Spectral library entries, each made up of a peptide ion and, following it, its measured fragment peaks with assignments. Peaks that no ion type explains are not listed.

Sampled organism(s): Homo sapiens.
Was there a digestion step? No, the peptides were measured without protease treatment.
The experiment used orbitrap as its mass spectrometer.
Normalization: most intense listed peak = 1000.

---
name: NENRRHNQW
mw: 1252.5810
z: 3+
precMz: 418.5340
mz: [159.092, 205.098, 216.099, 315.146, 316.130, 335.674, 653.313, 670.340, 779.403, 790.375, 807.399, 879.430, 893.446, 921.442, 993.487, 1021.506, 1032.476, 1049.503, 1122.526, 1139.554]
intensity: [892, 145, 70, 88, 76, 63, 91, 140, 217, 393, 281, 88, 207, 840, 126, 1000, 249, 499, 221, 144]
ion: ["imm. W", "y1+", "a2+", "y2-H2O+", "y2-NH3+", "b5++", "b5-NH3+", "b5+", "a6+", "b6-NH3+", "b6+", "y6-NH3+", "a7+", "b7+", "y7-NH3+", "a8+", "b8-NH3+", "b8+", "y8-NH3+", "y8+"]
Match probability: 99%

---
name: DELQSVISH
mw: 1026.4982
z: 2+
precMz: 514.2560
mz: [156.077, 187.108, 198.088, 201.124, 216.099, 217.083, 225.099, 242.150, 243.110, 245.078, 297.156, 315.167, 356.193, 358.161, 455.263, 542.295, 652.342, 653.327, 670.354, 783.442]
intensity: [750, 107, 57, 83, 71, 922, 318, 147, 854, 1000, 108, 109, 317, 62, 70, 330, 191, 326, 94, 60]
ion: ["y1+", "int(SV)", "int(QS-H2O)", "int(IS)", "int(QS)", "a2+", "y2-H2O+", "int(LQ)", "y2+", "b2+", "int(QSV-H2O)", "int(QSV)", "y3+", "b3+", "y4+", "y5+", "y6-H2O+", "y6-NH3+", "y6+", "y7+"]
Match probability: 99%